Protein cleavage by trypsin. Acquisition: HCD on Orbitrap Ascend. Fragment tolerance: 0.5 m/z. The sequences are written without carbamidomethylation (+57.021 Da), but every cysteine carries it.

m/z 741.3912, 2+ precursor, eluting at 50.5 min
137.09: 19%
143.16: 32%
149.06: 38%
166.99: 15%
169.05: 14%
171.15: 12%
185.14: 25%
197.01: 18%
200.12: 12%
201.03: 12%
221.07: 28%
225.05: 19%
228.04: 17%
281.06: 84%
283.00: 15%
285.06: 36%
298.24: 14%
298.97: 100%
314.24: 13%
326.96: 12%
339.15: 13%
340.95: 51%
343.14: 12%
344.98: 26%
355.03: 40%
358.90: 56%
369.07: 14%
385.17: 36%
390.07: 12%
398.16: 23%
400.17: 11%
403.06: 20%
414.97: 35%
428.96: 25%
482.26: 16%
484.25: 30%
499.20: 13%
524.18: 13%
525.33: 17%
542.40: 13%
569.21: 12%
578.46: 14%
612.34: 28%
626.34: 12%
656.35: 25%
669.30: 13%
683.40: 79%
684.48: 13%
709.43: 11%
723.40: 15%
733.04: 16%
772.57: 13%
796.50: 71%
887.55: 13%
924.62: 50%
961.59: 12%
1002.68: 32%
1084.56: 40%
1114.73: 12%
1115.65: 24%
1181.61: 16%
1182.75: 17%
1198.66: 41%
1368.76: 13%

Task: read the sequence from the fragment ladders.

Precursor m/z = 741.3912, charge = 2+, neutral mass = 1480.768 Da.

y ions: C-terminus first, starting mass water plus a proton (19.018):
y ion 185.14: +166.12 = a stretch that the mass alone does not identify
y ion 314.24: +129.10 = E
y ion 385.17: +70.93 = A
y ion 484.25: +99.08 = V
y ion 612.34: +128.09 = K/Q
y ion 683.40: +71.06 = A
y ion 796.50: +113.10 = L/I
y ion 924.62: +128.12 = K/Q
y ion 1084.56: +159.94 = C(+57.02)
y ion 1198.66: +114.10 = N
y ion 1368.76: +170.10 = a gap that may be A + V, or G + L/I (this step gives no order)
Spacing between the final y ion and MH+: 113.02 = L/I

b ions read from the N-terminal end; the starting point is a proton (1.007):
b2 171.15: +170.14 = a gap that may be A + V, or G + L/I (this step gives no order)
b4 398.16: +227.01 = a gap that may be A + R, or K/Q + V, or L/I + N (this step gives no order)

Between the cleavages of b 171.15 and y 1368.76, by the precursor mass: 57.13 = G
Between the cleavages of b 171.15 and y 1198.66, by the precursor mass: 112.97 = L/I

From these steps alone: LGLNC(K/Q)LA(K/Q)VAE[gap 166.12]. Leu and Ile weigh the same, so both are written L.

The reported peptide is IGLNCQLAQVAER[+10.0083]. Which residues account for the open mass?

The gap of 166.12 is R[+10.0083], calculated 166.109.
Whole peptide: calculated 1480.770 Da, measured 1480.768.

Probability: 0.99
Peak assignments: 143.16 is a2; 171.15 is b2; 185.14 is y1; 314.24 is y2; 385.17 is y3; 398.16 is b4; 484.25 is y4; 612.34 is y5; 656.35 is y11^2+; 669.30 is b6-NH3; 683.40 is y6; 684.48 is y6 iso1; 796.50 is y7; 924.62 is y8; 1084.56 is y9; 1181.61 is y10-NH3; 1198.66 is y10; 1368.76 is y12